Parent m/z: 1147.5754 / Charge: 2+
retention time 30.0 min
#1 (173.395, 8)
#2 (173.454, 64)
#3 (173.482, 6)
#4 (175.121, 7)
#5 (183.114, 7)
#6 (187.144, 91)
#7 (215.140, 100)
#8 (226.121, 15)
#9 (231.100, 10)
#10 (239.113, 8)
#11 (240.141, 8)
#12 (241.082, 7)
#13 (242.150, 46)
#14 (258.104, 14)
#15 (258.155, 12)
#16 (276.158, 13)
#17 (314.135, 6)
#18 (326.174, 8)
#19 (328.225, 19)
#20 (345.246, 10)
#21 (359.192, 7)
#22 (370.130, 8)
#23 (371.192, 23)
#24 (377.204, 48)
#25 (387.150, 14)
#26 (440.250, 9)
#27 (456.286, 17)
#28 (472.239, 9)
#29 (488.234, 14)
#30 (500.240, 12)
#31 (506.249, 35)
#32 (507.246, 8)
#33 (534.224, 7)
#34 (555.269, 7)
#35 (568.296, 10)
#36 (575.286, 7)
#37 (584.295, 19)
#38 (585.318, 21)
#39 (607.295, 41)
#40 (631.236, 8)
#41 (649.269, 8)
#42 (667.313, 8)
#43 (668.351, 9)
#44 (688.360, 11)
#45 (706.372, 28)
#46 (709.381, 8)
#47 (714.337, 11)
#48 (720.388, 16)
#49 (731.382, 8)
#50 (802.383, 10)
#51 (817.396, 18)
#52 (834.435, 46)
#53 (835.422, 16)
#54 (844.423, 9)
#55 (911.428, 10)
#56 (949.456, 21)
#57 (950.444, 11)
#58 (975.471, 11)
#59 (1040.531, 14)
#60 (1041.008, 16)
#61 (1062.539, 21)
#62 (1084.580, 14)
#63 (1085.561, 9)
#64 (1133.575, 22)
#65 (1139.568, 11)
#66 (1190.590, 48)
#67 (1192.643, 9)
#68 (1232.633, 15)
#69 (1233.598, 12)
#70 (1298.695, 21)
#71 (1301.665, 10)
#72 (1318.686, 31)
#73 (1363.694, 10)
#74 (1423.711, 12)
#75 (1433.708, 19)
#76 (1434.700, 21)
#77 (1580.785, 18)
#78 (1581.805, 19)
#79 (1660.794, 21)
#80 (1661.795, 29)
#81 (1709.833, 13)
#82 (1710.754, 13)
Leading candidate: TIIQEEFDKGALDNLTETEK, probability 0.99
PTMs: none
Chemical formula: C99H160N24O38
Calculated monoisotopic mass: 2293.1325 Da
Mass error: +1.6 ppm
Bond coverage: 17 of 19
Protein: Bacterial extracellular solute-binding protein, family 7 (HMPREF0397_0438, D5RB53)
Protein positions: 267-286
Neutral mass: 2293.136 Da
Stretches of unproven order: T1-I2, E19-K20
Marked peaks:
ion	m/z
a2	187.144
b2	215.140
internal TE	231.100
internal IQ	242.150
y2	276.158
b3	328.225
y3-H2O	359.192
internal IQE	371.192
y3	377.204
internal QEE	387.150
b4	456.286
y4-H2O	488.234
internal IQEE	500.240
y4	506.249
internal QEEF	534.224
b5-NH3	568.296
b5	585.318
y5	607.295
y6	720.388
y7-NH3	817.396
y7	834.435
b15-H2O(2+)	835.422
b15(2+)	844.423
y16-NH3(2+)	911.428
y8	949.456
y17-NH3(2+)	975.471
y18(2+)	1040.531
y9	1062.539
y10	1133.575
y11	1190.590
b11	1232.633
y12-NH3	1301.665
y12	1318.686
y13	1433.708
y13 iso1	1434.700
y14	1580.785
y15	1709.833

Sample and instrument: The biological source of the sample is Fusobacterium nucleatum subsp. nucleatum ATCC 23726. Recorded for this sample: strain: ATCC 23726. The peptides result from digestion with trypsin. Fragment spectra were generated by HCD and measured on Orbitrap Fusion.